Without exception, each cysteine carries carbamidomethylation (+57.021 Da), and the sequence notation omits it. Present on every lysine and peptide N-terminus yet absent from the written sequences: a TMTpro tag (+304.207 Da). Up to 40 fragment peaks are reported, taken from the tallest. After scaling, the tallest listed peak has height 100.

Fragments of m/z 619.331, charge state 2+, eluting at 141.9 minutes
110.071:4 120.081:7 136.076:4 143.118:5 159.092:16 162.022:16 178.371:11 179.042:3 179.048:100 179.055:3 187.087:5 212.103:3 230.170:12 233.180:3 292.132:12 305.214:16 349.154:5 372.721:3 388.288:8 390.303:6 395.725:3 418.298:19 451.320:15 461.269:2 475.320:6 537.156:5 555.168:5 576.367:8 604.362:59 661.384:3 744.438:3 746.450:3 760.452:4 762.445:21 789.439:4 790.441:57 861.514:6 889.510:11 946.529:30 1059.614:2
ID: LGEWVGLC
Assignment confidence: firm
Modifications: only the fixed ones
Molecular formula: C50[13C]7H89N11[15N]2O15S
Calculated monoisotopic mass: 1236.6497 Da
Share of listed intensity explained: 74%
Cleavages seen: 7 of 7
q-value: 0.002
From protein: Small ribosomal subunit protein eS12 (Rps12, P63323)
Protein positions: 85-92
Species: Mus musculus
Neutral mass: 1236.647 Da
Specificity: one end was not made by the enzyme
Interpreted peaks: 159.09 immonium W, 179.05 y1, 292.13 y2, 305.21 cleaved tag, 349.15 y3, 390.30 a1, 418.30 b1, 475.32 b2, 576.37 a3, 604.36 b3, 762.45 a4, 790.44 b4, 861.51 a5, 889.51 b5, 946.53 b6, 1059.61 b7

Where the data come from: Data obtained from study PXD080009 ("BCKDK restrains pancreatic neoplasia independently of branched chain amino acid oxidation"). The sample was sourced from Mus musculus. Mouse pancreas tissue from a KRAS G12D PanIN model was analysed to study the role of BCKDK and BCKDH complex loss in pancreatic neoplasia. Phosphopeptides were enriched and quantified with TMT 16-plex labelling. Recorded for this sample: material: pancreas tissue; extract: phosphopeptide enrichment (Fe-NTA). Digestion protease: trypsin. Acquisition: HCD on Orbitrap Fusion Lumos.